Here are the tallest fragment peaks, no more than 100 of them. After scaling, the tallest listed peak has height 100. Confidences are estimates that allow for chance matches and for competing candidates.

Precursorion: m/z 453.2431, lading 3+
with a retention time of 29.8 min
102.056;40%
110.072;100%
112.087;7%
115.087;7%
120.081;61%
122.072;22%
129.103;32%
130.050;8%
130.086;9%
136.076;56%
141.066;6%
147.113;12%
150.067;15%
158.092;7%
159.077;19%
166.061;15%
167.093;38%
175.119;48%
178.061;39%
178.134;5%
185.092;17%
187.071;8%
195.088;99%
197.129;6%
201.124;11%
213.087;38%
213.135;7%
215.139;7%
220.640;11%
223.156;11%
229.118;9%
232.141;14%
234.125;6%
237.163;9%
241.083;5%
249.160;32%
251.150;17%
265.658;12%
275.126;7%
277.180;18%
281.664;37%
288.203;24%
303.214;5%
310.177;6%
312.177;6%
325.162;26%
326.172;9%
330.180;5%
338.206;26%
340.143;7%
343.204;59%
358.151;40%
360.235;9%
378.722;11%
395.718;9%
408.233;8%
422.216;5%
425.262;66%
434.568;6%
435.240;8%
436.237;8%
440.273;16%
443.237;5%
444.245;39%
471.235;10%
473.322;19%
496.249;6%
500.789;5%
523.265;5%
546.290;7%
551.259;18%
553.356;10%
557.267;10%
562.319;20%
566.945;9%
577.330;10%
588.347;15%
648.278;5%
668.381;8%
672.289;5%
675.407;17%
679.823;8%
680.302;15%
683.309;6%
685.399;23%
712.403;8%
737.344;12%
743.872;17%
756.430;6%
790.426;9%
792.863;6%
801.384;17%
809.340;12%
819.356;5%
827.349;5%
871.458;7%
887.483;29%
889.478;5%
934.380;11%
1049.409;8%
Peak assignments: 175.119 y1+, 288.203 y2+, 425.262 y3+, 213.135 y3++, 562.319 y4+, 281.664 y4++, 675.407 y5+, 338.206 y5++, 790.426 y6+, 395.718 y6++, 887.483 y7+, 444.245 y7++, 500.789 y8++, 195.088 b2+, 358.151 b3+, 471.235 b4+, 683.309 b6+, 158.092 y1-NH3+, 408.233 y3-NH3+, 435.240 y7-H2O++, 340.143 b3-H2O+, 167.093 a2+, 443.237 a4+, 185.092 internal PD-CO, 201.124 internal DL-CO, 213.087 internal PD, 223.156 internal LH-CO, 229.118 internal DL, 251.150 internal LH, 275.126 internal HH, 110.072 imm(H), 112.087 imm(R-NH3), 136.076 imm(Y)
Peptide candidates:
1) GHYLPDLHHLR (prob. 0.99)
Error: +1.7 ppm
Cleavages seen: 9 of 10
Precursor neutral mass: 1356.707 Da
Residues the ladder does not order: G1-H2
Another precursor seems to contribute: IPDGERVDFDDIHRK (4+), giving 147.113 y1+, 303.214 y2+, 326.172 b3+, 440.273 y3+, 553.356 y4+, 668.381 y5+

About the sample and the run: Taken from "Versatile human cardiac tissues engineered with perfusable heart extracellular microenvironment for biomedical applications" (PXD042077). The biological source of the sample is Sus scrofa domesticus. Sample conditions: material: decellularized heart extracellular matrix hydrogel. Cleaved with trypsin. For these measurements the instrument was Q Exactive HF and fragmentation was done by HCD.